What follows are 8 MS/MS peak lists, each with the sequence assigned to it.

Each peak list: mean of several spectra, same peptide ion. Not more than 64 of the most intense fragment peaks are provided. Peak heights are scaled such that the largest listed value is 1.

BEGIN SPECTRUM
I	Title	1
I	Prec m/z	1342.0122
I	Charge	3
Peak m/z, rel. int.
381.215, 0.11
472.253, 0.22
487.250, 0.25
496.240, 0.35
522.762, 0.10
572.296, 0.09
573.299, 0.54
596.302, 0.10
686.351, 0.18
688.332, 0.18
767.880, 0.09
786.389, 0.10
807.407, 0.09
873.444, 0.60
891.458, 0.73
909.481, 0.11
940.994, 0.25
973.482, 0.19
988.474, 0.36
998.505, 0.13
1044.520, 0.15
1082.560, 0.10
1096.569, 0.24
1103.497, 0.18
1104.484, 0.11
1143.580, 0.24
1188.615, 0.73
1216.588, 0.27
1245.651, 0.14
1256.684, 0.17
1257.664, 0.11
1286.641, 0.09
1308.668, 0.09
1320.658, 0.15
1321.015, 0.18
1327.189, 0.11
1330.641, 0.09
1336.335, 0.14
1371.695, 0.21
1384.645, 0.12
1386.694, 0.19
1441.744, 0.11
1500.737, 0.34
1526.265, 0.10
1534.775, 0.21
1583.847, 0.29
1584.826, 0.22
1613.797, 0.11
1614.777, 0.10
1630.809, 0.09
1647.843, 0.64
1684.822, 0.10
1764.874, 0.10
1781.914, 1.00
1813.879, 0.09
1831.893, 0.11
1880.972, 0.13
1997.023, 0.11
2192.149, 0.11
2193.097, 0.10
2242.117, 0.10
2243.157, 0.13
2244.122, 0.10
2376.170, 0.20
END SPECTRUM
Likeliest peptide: NKGVQAM(+15.99)LDAVIDYLPSPVDVPAIN(+0.98)GILDDGKDTPAER
Certainty: 0.99
Calculated monoisotopic mass: 4023.0147 Da
From protein: Elongation factor G (fusA, P0A6M8)
Ions assigned: 472.253 y4, 573.299 y5, 688.332 y6, 873.444 y8, 988.474 y9, 1103.497 y10, 1216.588 y11, 1386.694 y13, 1614.777 y15, 1997.023 y19, 2193.097 y21, 1245.651 y24++, 1327.189 y25++, 1526.265 y29++, 973.482 b9, 487.250 b9++, 1044.520 b10, 522.762 b10++, 1143.580 b11, 572.296 b11++, 1256.684 b12, 1371.695 b13, 686.351 b13++, 1534.775 b14, 767.880 b14++, 1647.843 b15, 1831.893 b17, 2242.117 b21, 1764.874 y17-H2O, 381.215 b4-H2O, 909.481 b9-CH4SO, 1583.847 b15-CH4SO, 1630.809 b15-NH3, 1813.879 b17-H2O, 1336.335 precursor-NH3+++, 496.240 internal PSPVD, 1104.484 y10 isotope, 1584.826 b15-CH4SO isotope

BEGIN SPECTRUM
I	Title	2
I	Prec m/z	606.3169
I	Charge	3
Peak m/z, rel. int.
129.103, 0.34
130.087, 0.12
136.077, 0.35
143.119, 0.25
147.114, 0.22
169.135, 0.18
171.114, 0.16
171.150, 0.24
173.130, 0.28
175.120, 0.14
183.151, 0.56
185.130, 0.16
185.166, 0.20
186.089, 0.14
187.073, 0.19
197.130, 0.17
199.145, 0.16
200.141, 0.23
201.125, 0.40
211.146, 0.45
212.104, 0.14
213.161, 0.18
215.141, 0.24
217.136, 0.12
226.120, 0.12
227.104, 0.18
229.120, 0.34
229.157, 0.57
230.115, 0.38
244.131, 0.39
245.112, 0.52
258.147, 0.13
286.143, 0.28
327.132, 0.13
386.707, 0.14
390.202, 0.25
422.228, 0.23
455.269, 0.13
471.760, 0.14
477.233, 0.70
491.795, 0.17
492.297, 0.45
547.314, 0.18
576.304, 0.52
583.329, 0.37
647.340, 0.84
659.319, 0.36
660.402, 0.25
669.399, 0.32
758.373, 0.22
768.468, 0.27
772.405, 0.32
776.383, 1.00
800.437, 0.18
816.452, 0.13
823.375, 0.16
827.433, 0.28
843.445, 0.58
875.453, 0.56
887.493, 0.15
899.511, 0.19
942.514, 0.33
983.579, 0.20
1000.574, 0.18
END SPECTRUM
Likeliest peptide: (+42.01)-MN(+0.98)KEILAVVEAVSNEK
Certainty: 0.99
Calculated monoisotopic mass: 1815.9288 Da
From protein: Transcription termination/antitermination protein NusA (nusA, P0AFF6)
Ions assigned: 147.114 y1, 390.202 y3, 477.233 y4, 576.304 y5, 647.340 y6, 776.383 y7, 875.453 y8, 659.319 b5, 772.405 b6, 386.707 b6++, 843.445 b7, 422.228 b7++, 942.514 b8, 471.760 b8++, 129.103 y1-H2O, 130.087 y1-NH3, 258.147 y2-H2O, 230.115 y4-H2O++, 758.373 y7-H2O, 827.433 b15-NH3++

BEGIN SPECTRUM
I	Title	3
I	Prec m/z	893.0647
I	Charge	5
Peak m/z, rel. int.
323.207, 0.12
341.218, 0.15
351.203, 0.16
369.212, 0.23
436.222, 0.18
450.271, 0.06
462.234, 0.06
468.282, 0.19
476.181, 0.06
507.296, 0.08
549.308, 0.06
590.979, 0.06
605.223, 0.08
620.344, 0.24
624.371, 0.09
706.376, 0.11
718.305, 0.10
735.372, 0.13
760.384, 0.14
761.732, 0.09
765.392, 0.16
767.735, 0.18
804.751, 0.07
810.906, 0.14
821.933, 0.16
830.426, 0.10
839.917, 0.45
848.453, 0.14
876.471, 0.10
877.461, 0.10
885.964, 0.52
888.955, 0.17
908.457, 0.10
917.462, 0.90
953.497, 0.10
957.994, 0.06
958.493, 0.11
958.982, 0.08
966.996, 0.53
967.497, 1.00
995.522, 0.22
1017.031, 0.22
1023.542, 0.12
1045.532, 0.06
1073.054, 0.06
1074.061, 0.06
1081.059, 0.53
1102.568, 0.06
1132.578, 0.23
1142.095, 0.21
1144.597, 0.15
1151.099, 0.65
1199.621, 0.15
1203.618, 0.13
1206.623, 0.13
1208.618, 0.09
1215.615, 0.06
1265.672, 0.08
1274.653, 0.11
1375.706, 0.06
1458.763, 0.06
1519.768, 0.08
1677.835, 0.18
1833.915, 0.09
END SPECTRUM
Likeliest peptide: MTQDELKKAVGWAALQYVQPGTIVGVGTGSTAAHFIDALGTMK
Certainty: 0.99
Calculated monoisotopic mass: 4460.2872 Da
From protein: Ribose-5-phosphate isomerase A (rpiA, P0A7Z0)
Ions assigned: 436.222 y4, 549.308 y5, 620.344 y6, 735.372 y7, 848.453 y8, 995.522 y9, 1132.578 y10, 1203.618 y11, 1274.653 y12, 1375.706 y13, 1519.768 y15, 760.384 y15++, 810.906 y16++, 1677.835 y17, 888.955 y18++, 1833.915 y19, 917.462 y19++, 966.996 y20++, 1023.542 y21++, 1074.061 y22++, 1102.568 y23++, 1151.099 y24++, 767.735 y24+++, 476.181 b4, 605.223 b5, 718.305 b6, 1045.532 b9, 1144.597 b10, 765.392 b14++, 821.933 b15++, 885.964 b16++, 590.979 b16+++, 967.497 b17++, 1017.031 b18++, 1081.059 b19++, 1208.618 b22++, 908.457 y19-H2O++, 957.994 y20-H2O++, 1142.095 y24-H2O++, 1206.623 y25-NH3++, 958.493 b17-H2O++, 958.982 b17-NH3++, 1199.621 b22-H2O++, 369.212 internal PGTI, 468.282 internal PGTIV

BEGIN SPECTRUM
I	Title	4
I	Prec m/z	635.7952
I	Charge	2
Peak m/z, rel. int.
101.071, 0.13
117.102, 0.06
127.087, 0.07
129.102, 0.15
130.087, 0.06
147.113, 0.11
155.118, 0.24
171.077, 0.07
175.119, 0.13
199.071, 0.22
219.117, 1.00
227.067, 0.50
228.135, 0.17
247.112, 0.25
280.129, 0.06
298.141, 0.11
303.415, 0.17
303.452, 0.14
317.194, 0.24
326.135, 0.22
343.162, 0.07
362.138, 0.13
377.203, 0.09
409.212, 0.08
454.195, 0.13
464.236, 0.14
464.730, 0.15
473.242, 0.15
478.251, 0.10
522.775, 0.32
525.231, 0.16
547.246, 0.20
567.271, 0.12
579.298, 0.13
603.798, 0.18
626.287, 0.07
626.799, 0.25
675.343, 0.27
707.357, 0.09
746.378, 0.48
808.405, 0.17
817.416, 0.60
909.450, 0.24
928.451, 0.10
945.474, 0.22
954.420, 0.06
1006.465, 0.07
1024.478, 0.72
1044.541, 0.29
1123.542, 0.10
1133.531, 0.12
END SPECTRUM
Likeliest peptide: M(+15.99)VDTTQTTTEK
Certainty: 0.99
Calculated monoisotopic mass: 1269.5758 Da
From protein: PTS system mannose-specific EIID component (manZ, P69805)
Ions assigned: 147.113 y1, 377.203 y3, 478.251 y4, 579.298 y5, 707.357 y6, 808.405 y7, 909.450 y8, 1024.478 y9, 1123.542 y10, 247.112 b2, 362.138 b3, 129.102 y1-H2O, 130.087 y1-NH3, 1006.465 y9-H2O, 298.141 b3-CH4SO, 219.117 a2, 603.798 precursor-CH4SO++, 101.071 Q immonium

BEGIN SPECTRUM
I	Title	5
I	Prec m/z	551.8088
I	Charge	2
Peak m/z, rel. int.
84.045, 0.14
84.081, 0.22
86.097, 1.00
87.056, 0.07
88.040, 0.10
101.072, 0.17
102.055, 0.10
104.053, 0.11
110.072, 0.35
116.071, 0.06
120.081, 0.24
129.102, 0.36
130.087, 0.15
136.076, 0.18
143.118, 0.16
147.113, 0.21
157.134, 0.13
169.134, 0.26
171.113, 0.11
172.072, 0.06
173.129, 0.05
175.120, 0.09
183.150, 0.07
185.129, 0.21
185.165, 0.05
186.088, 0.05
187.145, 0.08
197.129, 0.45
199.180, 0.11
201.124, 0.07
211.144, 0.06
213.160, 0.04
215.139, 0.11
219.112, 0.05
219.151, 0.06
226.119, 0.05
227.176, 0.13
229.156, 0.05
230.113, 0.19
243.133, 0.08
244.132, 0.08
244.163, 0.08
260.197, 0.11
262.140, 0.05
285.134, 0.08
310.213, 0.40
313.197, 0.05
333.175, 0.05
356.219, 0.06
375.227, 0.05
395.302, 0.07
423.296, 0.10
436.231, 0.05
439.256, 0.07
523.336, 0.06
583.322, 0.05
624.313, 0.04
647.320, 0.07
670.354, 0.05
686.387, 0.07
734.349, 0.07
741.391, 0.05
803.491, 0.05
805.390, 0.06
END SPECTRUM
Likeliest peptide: NGQTTLLDLK
Certainty: 0.99
Calculated monoisotopic mass: 1101.6030 Da
Ions assigned: 147.113 y1, 260.197 y2, 375.227 y3, 803.491 y7, 172.072 b2, 129.102 y1-H2O, 130.087 y1-NH3, 87.056 a1, 84.045 Q-NH3 immonium, 84.081 K-NH3 immonium, 86.097 L/I immonium, 88.040 D immonium, 101.072 Q immonium

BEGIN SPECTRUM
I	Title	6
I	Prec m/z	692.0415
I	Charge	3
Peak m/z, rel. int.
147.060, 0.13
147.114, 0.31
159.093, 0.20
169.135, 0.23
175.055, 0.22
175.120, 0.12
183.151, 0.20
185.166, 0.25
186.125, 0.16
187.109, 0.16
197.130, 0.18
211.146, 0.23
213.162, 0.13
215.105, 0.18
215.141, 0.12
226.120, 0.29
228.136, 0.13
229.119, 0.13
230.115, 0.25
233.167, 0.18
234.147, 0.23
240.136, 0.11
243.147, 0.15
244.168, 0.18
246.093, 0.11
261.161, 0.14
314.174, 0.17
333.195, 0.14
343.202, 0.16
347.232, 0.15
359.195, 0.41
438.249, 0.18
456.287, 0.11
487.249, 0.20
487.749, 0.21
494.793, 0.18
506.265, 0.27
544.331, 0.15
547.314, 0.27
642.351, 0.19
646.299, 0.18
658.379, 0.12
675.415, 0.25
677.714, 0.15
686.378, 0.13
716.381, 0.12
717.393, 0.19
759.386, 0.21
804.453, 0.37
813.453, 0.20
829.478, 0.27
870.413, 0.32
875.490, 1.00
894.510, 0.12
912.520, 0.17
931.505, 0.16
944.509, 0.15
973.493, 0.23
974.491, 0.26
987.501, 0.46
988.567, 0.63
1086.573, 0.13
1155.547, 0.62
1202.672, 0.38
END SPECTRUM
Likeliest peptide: (+42.01)-MN(+0.98)KTQLIDVIAEKAELSK
Certainty: 0.99
Calculated monoisotopic mass: 2073.1028 Da
From protein: DNA-binding protein HU-alpha (hupA, P0ACF0)
Ions assigned: 147.114 y1, 234.147 y2, 347.232 y3, 547.314 y5, 675.415 y6, 804.453 y7, 875.490 y8, 438.249 y8++, 988.567 y9, 494.793 y9++, 544.331 y10++, 1202.672 y11, 658.379 y12++, 829.478 y15++, 646.299 b5, 759.386 b6, 987.501 b8, 1086.573 b9, 686.378 precursor-NH3+++, 314.174 internal IAE, 343.202 internal TQL, 456.287 internal TQLI

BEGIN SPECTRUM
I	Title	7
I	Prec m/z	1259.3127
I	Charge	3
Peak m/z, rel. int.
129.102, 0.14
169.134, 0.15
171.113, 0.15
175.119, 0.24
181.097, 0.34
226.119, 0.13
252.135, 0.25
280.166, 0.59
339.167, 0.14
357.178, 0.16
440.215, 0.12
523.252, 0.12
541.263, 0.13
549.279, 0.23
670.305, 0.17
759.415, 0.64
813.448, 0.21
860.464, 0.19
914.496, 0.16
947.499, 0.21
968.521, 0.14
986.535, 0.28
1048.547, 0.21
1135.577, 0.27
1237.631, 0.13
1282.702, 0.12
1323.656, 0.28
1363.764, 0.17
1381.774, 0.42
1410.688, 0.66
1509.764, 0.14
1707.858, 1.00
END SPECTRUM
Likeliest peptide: NKPTATTVTAPVTVPTASTTEPTVSSTSTSTPISTWR
Certainty: 0.90
Calculated monoisotopic mass: 3774.9163 Da
From protein: Murein hydrolase activator NlpD (nlpD, P0ADA3)
Ions assigned: 175.119 y1, 549.279 y4, 759.415 y6, 860.464 y7, 947.499 y8, 1048.547 y9, 1135.577 y10, 1323.656 y12, 1410.688 y13, 1509.764 y14, 1707.858 y16, 813.448 b8, 914.496 b9, 1282.702 b13, 1381.774 b14, 226.119 b2-NH3, 1363.764 b14-H2O, 357.178 internal PTAS

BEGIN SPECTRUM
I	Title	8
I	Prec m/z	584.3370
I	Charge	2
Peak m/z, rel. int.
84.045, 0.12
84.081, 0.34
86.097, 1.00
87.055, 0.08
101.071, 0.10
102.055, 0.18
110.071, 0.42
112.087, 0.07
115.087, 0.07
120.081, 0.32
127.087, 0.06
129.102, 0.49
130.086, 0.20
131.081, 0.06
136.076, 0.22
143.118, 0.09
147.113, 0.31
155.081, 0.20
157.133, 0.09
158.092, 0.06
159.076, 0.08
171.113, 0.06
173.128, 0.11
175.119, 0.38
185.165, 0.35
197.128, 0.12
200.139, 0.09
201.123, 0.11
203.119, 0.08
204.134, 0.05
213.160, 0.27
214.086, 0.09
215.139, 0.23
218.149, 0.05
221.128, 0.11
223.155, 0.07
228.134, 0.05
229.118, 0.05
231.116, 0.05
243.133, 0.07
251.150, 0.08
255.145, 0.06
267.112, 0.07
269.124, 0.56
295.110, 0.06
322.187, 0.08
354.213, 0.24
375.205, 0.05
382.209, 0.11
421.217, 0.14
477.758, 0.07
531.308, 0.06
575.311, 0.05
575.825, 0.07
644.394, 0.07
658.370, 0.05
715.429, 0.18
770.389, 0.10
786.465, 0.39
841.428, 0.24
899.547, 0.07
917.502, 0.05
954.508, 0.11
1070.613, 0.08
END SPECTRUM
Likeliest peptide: PGNIAAIRPMK
Certainty: 0.99
Calculated monoisotopic mass: 1166.6594 Da
From protein: Cell shape-determining protein MreB (mreB, P0A9X4)
Ions assigned: 147.113 y1, 375.205 y3, 531.308 y4, 644.394 y5, 715.429 y6, 786.465 y7, 899.547 y8, 1070.613 y10, 155.081 b2, 269.124 b3, 382.209 b4, 129.102 y1-H2O, 130.086 y1-NH3, 127.087 a2, 354.213 a4, 575.825 precursor-NH3++, 84.081 K-NH3 immonium, 86.097 L/I immonium, 87.055 N immonium, 112.087 R-NH3 immonium

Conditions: The sample material stems from Escherichia coli. Which fragmentation method? HCD.